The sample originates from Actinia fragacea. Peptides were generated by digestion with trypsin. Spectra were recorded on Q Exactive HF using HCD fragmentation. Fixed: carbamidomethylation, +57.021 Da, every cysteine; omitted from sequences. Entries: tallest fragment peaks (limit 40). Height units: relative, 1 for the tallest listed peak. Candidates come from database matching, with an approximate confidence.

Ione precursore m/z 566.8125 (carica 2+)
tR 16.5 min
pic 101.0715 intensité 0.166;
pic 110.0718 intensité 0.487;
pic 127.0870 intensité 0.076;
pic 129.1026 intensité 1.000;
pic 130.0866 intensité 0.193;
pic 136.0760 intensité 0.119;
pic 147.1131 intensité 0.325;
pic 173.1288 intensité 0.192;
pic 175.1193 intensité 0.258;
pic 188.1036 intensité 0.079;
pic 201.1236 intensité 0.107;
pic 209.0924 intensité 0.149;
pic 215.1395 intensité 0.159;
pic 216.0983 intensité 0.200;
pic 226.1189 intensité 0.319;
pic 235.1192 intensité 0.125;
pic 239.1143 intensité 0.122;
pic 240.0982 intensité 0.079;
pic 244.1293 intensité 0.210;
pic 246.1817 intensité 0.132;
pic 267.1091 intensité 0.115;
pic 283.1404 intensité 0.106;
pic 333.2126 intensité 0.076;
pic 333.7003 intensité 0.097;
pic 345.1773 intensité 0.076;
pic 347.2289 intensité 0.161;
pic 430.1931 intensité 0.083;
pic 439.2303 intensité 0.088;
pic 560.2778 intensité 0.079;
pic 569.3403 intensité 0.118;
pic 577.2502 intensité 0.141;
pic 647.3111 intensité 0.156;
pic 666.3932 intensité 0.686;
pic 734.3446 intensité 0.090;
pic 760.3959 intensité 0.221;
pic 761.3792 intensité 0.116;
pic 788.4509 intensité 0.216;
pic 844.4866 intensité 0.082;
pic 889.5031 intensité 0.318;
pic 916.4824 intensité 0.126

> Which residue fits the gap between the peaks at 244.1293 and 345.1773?
That is a gap of 101.0480, so it matches threonine (T) (residue mass 101.0477).

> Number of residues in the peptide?
11 residues.

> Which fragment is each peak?
| m/z | ion |
|---|---|
| 147.1131 | y1 +K |
| 246.1817 | y2 +V |
| 347.2289 | y3 +T |
| 788.4509 | y8 |
| 889.5031 | y9 +T |
| 244.1293 | b2 +DK |
| 345.1773 | b3 +T |
| 129.1026 | y1-H2O |
| 130.0866 | y1-NH3 |
| 226.1189 | b2-H2O |

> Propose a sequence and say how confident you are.
DKTGDGVITVK (prob. 0.99)

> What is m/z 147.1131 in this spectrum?
The ion at m/z 147.1131 is y1, corresponding to the last residue (K), charge 1+.

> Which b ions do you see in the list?
b2 and b3.

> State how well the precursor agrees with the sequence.
Using the theoretical m/z of 566.8141, one obtains an error of -2.7 ppm.

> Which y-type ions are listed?
y1, y2, y3, y8 and y9.